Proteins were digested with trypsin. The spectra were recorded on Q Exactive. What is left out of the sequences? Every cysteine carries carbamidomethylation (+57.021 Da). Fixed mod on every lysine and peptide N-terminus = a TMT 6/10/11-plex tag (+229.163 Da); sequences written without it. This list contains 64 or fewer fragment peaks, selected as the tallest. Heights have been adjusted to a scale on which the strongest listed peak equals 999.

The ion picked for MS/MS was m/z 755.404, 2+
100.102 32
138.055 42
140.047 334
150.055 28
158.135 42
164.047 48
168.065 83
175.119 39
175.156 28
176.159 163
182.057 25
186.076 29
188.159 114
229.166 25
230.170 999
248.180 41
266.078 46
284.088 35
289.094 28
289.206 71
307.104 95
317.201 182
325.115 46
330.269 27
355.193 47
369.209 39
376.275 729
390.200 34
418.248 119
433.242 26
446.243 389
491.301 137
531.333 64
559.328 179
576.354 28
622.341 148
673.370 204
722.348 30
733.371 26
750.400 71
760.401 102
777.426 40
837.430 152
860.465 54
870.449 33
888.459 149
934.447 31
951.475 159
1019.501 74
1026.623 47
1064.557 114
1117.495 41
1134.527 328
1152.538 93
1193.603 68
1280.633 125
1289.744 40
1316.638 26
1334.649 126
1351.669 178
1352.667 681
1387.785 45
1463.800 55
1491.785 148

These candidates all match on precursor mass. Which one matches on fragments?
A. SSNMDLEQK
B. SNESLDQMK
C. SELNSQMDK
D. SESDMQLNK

SELNSQMDK, option C. b and y ion matches: 4 for A, 6 for B, 16 for C and 6 for D.

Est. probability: 99%
Annotation: intact tag (230.170), y1 (376.275), b2 (446.243), b8 (1134.527), b4 (673.370), b1 (317.201), b3 (559.328), y6 (951.475), y5 (837.430), b6 (888.459), y3 (622.341), y2 (491.301), a2 (418.248), y7 (1064.557), b5 (760.401), b7 (1019.501), y4 (750.400), a1 (289.206), y8 (1193.603), a3 (531.333), a6 (860.465), b8-NH3 (1117.495), b6-H2O (870.449), y6-NH3 (934.447), y4-NH3 (733.371)